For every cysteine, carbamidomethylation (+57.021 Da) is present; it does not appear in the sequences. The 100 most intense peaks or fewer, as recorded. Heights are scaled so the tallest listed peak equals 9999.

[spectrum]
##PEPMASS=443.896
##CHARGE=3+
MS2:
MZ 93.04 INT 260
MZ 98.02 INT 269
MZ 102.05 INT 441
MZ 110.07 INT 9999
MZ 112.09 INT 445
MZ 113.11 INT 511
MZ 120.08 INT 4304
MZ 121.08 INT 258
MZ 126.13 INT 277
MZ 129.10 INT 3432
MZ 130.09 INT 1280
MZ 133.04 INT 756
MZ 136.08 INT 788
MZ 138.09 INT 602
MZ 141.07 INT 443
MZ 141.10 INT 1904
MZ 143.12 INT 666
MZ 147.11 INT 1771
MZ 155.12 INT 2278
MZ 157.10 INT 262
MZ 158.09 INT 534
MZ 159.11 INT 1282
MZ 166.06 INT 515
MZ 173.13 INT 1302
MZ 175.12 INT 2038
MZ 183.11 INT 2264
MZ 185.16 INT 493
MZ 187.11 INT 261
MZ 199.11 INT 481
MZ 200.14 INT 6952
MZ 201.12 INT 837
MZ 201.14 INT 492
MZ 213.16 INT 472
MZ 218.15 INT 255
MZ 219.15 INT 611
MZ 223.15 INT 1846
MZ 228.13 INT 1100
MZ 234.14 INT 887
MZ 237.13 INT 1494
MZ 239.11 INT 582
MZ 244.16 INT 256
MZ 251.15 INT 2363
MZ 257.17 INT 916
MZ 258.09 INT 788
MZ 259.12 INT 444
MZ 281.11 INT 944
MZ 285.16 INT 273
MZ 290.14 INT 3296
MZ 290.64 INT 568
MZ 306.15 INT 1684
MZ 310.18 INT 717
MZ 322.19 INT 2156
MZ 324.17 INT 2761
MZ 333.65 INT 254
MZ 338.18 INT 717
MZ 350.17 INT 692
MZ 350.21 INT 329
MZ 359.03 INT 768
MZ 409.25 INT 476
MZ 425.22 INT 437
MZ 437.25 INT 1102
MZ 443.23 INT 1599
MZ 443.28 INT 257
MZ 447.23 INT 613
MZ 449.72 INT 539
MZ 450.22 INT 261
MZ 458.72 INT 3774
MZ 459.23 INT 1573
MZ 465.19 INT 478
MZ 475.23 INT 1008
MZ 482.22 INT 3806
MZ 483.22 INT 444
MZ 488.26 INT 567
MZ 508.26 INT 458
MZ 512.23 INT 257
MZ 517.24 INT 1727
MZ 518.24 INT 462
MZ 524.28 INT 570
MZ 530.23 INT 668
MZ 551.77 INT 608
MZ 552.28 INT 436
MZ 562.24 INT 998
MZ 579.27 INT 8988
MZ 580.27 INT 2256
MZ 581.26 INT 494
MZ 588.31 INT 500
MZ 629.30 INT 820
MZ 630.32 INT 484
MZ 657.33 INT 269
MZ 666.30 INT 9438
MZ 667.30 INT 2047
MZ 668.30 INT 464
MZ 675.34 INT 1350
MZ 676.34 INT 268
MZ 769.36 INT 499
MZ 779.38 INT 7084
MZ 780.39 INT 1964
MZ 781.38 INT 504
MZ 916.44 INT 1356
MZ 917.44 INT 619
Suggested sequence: NLSVHLSPCFR, secure
Modifications: only the fixed ones | Elemental formula: C58H92N18O16S | Matched intensity: 72% | Cleavages seen: 9 of 10 | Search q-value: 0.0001 | Taxon: Aedes aegypti | Observed mass: 1328.666 Da | Stretches of unproven order: N1-L2
Ion assignments: 110.07 [immonium H], 666.30 [y5], 579.27 [y4], 779.38 [y6], 200.14 [a2], 120.08 [immonium F], 482.22 [y3], 458.72 [y7(2+)], 290.14 [y4(2+)], 324.17 [internal SVH], 251.15 [internal HL], 183.11 [internal LS-H2O], 580.27 [y4 isotope], 322.19 [y2], 667.30 [y5 isotope], 175.12 [y1], 780.39 [y6 isotope], 223.15 [internal HL-CO], 306.15 [internal SVH-H2O], 459.23 [y7(2+) isotope], 237.13 [internal VH], 916.44 [y7], 173.13 [internal LS-CO], 159.11 [internal SV-CO], 437.25 [internal LSVH], 228.13 [b2], 562.24 [y4-NH3], 201.12 [internal LS], 258.09 [internal PC], 133.04 [immonium C(cam)], 338.18 [internal HLS], 917.44 [y7 isotope], 551.77 [y9(2+)], 290.64 [y4(2+) isotope], 449.72 [y7-H2O(2+)], 158.09 [y1-NH3], 201.14 [a2 isotope], 465.19 [y3-NH3], 508.26 [y8(2+)], 112.09 [immonium R-NH3], 483.22 [y3 isotope], 552.28 [y9(2+) isotope], 450.22 [y7-H2O(2+) isotope], 187.11 [internal SV], 121.08 [immonium F isotope], 333.65 [y5(2+)]

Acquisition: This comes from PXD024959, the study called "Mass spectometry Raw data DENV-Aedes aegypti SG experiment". The study covers Aedes aegypti and Dengue virus. enzyme=trypsin.